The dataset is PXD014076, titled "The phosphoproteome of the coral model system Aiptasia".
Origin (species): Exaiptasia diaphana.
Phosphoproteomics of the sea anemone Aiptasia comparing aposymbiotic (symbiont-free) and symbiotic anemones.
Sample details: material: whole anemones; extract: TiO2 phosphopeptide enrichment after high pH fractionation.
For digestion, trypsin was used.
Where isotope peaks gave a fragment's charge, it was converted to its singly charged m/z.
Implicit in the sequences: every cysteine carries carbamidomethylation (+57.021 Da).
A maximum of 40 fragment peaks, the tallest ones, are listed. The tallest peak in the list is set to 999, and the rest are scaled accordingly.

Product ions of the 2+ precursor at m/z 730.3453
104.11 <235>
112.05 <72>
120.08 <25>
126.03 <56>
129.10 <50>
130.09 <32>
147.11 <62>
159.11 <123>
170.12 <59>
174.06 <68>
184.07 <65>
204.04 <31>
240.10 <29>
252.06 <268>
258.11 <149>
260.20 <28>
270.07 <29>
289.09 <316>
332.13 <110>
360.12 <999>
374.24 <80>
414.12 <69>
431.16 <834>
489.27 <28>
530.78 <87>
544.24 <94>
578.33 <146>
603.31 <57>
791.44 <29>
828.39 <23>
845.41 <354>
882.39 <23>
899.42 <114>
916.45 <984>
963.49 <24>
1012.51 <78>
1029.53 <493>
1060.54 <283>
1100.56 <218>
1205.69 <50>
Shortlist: {"(ac)-MDAAIANQNDNLK": "near certain, 99%"}
PTMs: acetylation on the N-terminus; Molecular formula: C59H98N18O23S; Mass error: -0.9 ppm; Explained intensity: 75%; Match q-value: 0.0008; From protein: Tryptophan synthase beta chain-like PALP domain-containing protein (A0A913Y433); Protein's organism: Exaiptasia diaphana; Precursor neutral mass: 1458.676 Da; Residues the ladder does not order: N7-Q8
Assignments:
m/z 129.10: y1-H2O
m/z 130.09: y1-NH3
m/z 147.11: y1
m/z 174.06: b1
m/z 258.11: internal DAA
m/z 260.20: y2
m/z 289.09: b2
m/z 332.13: a3
m/z 360.12: b3
m/z 374.24: y3
m/z 431.16: b4
m/z 489.27: y4
m/z 544.24: b5
m/z 603.31: y5
m/z 828.39: y7-NH3
m/z 845.41: y7
m/z 899.42: y8-NH3
m/z 916.45: y8
m/z 1012.51: y9-NH3
m/z 1029.53: y9
m/z 1100.56: y10